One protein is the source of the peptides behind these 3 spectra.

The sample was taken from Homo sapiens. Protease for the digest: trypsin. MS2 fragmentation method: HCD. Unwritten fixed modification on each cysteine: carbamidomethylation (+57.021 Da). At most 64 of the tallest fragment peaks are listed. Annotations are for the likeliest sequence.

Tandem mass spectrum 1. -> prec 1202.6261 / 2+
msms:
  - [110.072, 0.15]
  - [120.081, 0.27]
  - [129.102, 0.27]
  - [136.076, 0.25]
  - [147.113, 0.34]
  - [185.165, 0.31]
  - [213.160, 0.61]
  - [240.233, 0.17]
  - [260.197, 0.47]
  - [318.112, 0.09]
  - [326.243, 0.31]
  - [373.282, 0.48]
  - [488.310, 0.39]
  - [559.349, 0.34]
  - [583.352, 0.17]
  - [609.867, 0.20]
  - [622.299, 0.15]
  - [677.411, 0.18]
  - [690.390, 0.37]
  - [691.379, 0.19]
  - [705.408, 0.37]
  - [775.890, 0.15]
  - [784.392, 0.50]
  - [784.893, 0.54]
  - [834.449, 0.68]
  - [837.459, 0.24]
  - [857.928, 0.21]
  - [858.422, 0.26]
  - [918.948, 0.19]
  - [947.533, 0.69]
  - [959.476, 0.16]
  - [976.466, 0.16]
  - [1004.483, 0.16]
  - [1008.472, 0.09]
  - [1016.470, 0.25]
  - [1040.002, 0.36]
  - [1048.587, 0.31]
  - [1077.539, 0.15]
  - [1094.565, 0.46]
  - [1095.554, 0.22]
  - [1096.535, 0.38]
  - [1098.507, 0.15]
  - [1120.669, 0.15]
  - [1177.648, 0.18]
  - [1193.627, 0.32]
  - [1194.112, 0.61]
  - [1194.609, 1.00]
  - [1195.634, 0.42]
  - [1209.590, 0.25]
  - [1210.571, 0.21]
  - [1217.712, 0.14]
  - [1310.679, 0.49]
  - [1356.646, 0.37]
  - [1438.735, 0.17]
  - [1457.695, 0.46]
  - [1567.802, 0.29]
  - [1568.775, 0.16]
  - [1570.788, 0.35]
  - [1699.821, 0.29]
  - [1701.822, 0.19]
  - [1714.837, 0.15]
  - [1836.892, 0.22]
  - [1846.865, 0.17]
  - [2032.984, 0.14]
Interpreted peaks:
  147.113 y1
  260.197 y2
  373.282 y3
  488.310 y4
  559.349 y5
  690.390 y6
  837.459 y7
  1094.565 y9
  1209.590 y10
  1356.646 y11
  1457.695 y12
  1570.788 y13
  1699.821 y14
  1836.892 y15
  918.948 y15(2+)
  1004.483 y17(2+)
  1040.002 y18(2+)
  1096.535 y19(2+)
  213.160 b2
  326.243 b3
  705.408 b7
  834.449 b8
  947.533 b9
  1048.587 b10
  1195.634 b11
  1310.679 b12
  1438.735 b13
  1567.802 b14
  784.392 b14(2+)
  1714.837 b15
  857.928 b15(2+)
  1016.470 b18(2+)
  129.102 y1-H2O
  1077.539 y9-NH3
  1177.648 b11-H2O
  775.890 b14-NH3(2+)
  185.165 a2
  677.411 a7
  1193.627 p-H2O(2+)
  1194.112 p-NH3(2+)
  318.112 int MAD
  110.072 imm H
  120.081 imm F
  784.893 b14(2+) iso1
  858.422 b15(2+) iso1
  1194.609 p-NH3(2+) iso1
Best match: IVIAGNHELTFDQEFMADLIK
Chance of being right: 90%

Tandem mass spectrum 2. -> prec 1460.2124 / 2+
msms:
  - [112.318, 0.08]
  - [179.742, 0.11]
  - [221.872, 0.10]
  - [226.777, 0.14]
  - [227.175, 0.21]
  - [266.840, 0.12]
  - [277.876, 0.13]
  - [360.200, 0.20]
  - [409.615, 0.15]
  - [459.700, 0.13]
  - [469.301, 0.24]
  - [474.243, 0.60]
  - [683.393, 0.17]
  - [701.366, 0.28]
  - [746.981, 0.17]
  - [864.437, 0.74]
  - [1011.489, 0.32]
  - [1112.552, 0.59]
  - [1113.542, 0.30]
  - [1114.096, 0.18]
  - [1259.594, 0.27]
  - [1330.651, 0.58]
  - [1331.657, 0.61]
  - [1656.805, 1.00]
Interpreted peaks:
  360.200 y3
  474.243 y4
  701.366 y6
  864.437 y7
  1011.489 y8
  1112.552 y9
  1259.594 y10
  1330.651 y11
  1656.805 y14
  227.175 b2
  469.301 b4
  683.393 b6
  1331.657 y11 iso1
Best match: LIIEVDEYSSNPTQAFTFYNINQGR
Chance of being right: 99%

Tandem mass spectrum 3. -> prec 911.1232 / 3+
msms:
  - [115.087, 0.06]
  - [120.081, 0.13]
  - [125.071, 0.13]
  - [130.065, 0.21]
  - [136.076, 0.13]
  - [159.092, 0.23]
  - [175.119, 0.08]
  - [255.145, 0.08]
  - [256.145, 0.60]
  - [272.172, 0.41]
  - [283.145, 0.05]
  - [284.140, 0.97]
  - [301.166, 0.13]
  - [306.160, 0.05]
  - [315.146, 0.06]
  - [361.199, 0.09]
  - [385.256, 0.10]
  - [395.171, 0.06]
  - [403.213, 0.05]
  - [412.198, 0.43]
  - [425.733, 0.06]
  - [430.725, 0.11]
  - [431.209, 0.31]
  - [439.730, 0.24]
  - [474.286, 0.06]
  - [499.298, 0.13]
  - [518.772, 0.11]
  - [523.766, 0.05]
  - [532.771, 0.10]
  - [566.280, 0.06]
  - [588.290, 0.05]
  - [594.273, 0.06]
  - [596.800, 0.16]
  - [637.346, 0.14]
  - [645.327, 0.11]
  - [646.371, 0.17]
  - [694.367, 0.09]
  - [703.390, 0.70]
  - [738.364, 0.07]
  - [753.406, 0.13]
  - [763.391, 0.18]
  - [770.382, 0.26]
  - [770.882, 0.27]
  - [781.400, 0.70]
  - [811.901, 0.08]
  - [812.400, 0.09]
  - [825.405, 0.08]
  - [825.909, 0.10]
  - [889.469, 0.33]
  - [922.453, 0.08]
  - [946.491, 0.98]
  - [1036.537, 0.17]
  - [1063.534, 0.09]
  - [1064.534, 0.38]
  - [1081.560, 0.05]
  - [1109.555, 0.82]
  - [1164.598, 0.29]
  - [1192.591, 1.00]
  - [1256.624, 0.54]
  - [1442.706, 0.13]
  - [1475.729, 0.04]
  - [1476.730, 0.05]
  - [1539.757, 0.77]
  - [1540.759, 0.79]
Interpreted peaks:
  175.119 y1
  272.172 y2
  385.256 y3
  499.298 y4
  646.371 y5
  703.390 y6
  889.469 y7
  946.491 y8
  1109.555 y9
  1256.624 y10
  1442.706 y11
  1539.757 y12
  770.382 y12(2+)
  361.199 b3
  474.286 b4
  637.346 b5
  694.367 b6
  781.400 b7
  439.730 b8(2+)
  1064.534 b9
  532.771 b9(2+)
  1192.591 b10
  596.800 b10(2+)
  645.327 b11(2+)
  1475.729 b12
  738.364 b12(2+)
  811.901 b13(2+)
  255.145 y2-NH3
  763.391 b7-H2O
  430.725 b8-H2O(2+)
  523.766 b9-H2O(2+)
  588.290 b10-NH3(2+)
  753.406 a7
  1036.537 a9
  1164.598 a10
  256.145 int PW-CO
  284.140 int PW
  315.146 int WQ
  412.198 int PWQ
  431.209 int PWF
  594.273 int PWFY
  120.081 imm F
  136.076 imm Y
  159.092 imm W
  770.882 y12(2+) iso1
  812.400 b13(2+) iso1
  1476.730 b12 iso1
  1540.759 y12 iso1
Best match: GFRIYGSPWQPWFYGWGFNLPR
Chance of being right: 90%

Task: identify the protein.
Metallophosphoesterase domain-containing protein 1 (MPPED1, O15442).

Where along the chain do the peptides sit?
LIIEVDEYSSNPTQAFTFYNINQGR (43-67), IVIAGNHELTFDQEFMADLIK (144-164), GFRIYGSPWQPWFYGWGFNLPR (203-224).

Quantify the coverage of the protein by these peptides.
They cover 21% of the protein, 68 of its 326 residues.